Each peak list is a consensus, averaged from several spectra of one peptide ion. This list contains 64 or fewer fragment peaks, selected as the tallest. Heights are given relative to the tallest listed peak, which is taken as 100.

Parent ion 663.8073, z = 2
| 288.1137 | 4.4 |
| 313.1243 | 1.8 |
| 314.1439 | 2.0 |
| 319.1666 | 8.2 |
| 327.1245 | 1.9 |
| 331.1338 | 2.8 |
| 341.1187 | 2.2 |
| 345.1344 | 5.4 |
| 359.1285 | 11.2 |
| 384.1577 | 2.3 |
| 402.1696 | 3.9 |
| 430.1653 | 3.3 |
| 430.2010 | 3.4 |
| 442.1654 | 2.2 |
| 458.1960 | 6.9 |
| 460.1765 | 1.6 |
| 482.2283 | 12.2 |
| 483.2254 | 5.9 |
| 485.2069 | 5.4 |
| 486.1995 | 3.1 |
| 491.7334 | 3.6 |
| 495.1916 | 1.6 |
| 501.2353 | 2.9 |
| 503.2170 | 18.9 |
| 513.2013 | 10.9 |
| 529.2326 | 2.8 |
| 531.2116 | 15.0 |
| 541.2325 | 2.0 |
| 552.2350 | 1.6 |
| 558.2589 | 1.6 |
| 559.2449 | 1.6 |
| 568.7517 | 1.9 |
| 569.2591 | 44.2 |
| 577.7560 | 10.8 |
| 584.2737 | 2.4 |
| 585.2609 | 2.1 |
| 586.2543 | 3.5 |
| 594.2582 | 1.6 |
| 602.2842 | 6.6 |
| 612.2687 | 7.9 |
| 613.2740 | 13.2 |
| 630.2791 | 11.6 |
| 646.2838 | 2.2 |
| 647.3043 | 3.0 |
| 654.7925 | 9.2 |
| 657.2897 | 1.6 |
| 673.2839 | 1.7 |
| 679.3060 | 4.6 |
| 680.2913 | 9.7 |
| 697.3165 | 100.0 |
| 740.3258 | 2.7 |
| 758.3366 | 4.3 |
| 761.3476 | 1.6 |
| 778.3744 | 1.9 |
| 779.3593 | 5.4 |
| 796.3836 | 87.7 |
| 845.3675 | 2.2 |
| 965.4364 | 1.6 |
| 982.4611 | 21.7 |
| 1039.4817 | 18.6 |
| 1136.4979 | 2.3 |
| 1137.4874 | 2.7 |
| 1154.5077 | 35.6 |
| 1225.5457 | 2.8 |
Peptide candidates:
1. TAN(deam)GWVQSYGSR - secure
Molecular formula: C57H83N17O20
Calculated mass: 1325.6000 Da
Share of listed intensity explained: 90%
Bond coverage: 9 of 11
Stretches of unproven order: G10-R12
Interpreted peaks: 288.1137 is b3 | 319.1666 is y3 | 327.1245 is b4-H2O | 345.1344 is b4 | 359.1285 is int. N(deam)GW | 430.1653 is int. AN(deam)GW | 458.1960 is int. N(deam)GWV | 482.2283 is y4 | 483.2254 is y8-NH3++ | 491.7334 is y8++ | 501.2353 is int. WVQS | 503.2170 is a5 | 513.2013 is b5-H2O | 531.2116 is b5 | 552.2350 is y5-NH3 | 568.7517 is y10-H2O++ | 569.2591 is y5 | 577.7560 is y10++ | 602.2842 is a6 | 612.2687 is b6-H2O | 613.2740 is y11++ | 630.2791 is b6 | 654.7925 is p-H2O++ | 679.3060 is y6-H2O | 680.2913 is y6-NH3 | 697.3165 is y6 | 740.3258 is b7-H2O | 758.3366 is b7 | 778.3744 is y7-H2O | 779.3593 is y7-NH3 | 796.3836 is y7 | 845.3675 is b8 | 965.4364 is y8-NH3 | 982.4611 is y8 | 1039.4817 is y9 | 1136.4979 is y10-H2O | 1137.4874 is y10-NH3 | 1154.5077 is y10 | 1225.5457 is y11

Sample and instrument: Sampled organism(s): Zea mays. Frag. method: CID.